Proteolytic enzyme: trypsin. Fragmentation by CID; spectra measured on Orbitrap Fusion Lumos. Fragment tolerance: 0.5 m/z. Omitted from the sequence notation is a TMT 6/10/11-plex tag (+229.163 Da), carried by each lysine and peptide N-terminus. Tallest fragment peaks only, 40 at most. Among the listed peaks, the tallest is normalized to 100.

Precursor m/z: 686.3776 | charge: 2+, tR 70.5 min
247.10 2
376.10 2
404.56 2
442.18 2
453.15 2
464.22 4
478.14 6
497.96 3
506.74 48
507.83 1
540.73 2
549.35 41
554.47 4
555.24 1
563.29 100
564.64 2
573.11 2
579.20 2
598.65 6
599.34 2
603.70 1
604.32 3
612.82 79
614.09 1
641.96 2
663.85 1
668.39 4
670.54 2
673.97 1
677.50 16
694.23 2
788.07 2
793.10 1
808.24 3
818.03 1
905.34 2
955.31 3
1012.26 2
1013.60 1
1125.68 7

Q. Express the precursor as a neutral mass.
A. Result 1370.741 Da; calc: (m/z − 1.00728) × 2.

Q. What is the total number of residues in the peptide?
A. Residue count: 10.

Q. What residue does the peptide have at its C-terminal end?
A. Glutamate (E)

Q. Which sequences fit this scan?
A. VIHDNFGIVE
Reliability: 0.99

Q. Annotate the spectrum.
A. 563.29 [b8(2+)]; 612.82 [b9(2+)]; 506.74 [b7(2+)]; 677.50 [precursor-H2O(2+)]; 1125.68 [b8]; 478.14 [b6(2+)]; 955.31 [b6]; 808.24 [b5]; 404.56 [b5(2+)]; 579.20 [b3]; 1012.26 [b7]